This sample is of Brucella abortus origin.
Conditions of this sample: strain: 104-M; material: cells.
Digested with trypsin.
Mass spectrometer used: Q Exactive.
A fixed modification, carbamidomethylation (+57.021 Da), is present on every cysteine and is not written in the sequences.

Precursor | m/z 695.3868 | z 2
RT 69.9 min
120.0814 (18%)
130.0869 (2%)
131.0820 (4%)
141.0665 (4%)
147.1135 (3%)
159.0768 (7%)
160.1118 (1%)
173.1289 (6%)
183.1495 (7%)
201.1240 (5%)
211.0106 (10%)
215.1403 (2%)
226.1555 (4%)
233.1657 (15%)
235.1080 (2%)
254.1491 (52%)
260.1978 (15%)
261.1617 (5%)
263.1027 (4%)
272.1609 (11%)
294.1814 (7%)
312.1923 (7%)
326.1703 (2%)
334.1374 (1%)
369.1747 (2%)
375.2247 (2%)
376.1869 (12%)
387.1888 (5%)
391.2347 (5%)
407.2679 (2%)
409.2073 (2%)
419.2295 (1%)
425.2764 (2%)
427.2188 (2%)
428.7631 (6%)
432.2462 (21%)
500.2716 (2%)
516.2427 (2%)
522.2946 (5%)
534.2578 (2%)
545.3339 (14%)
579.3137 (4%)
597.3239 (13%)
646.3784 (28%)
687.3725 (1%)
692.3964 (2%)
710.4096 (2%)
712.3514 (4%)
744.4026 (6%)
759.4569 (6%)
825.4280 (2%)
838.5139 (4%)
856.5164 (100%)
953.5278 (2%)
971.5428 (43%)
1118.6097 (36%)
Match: ASLFDPITIGDLK
P(correct): 99%
Elemental formula: C64H104N14O20
Monoisotopic mass: 1388.7551 Da
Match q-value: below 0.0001
Protein: Oxidoreductase, FMN-binding (BruAb2_0331, Q579C2)
Residues: 2-14
Taxon: Brucella abortus
Observed mass: 1388.759 Da
Marked peaks:
147.1135 → y1 +K
260.1978 → y2 +L
375.2247 → y3 +D
432.2462 → y4 +G
545.3339 → y5 +I
646.3784 → y6 +T
759.4569 → y7 +I
856.5164 → y8 +P
428.7631 → y8(2+)
971.5428 → y9 +D
1118.6097 → y10 +F
159.0768 → b2 +AS
272.1609 → b3 +L
419.2295 → b4 +F
534.2578 → b5 +D
130.0869 → y1-NH3
953.5278 → y9-H2O
141.0665 → b2-H2O
254.1491 → b3-H2O
516.2427 → b5-H2O
131.0820 → a2
391.2347 → a4
173.1289 → int. SL-CO
201.1240 → int. SL
215.1403 → int. IT
233.1657 → int. LF-CO
235.1080 → int. FD-CO
261.1617 → int. LF
263.1027 → int. FD
294.1814 → int. PIT-H2O
312.1923 → int. PIT
326.1703 → int. DPI
376.1869 → int. LFD
387.1888 → int. TIGD
425.2764 → int. PITI
427.2188 → int. DPIT
597.3239 → int. PITIGD
120.0814 → imm F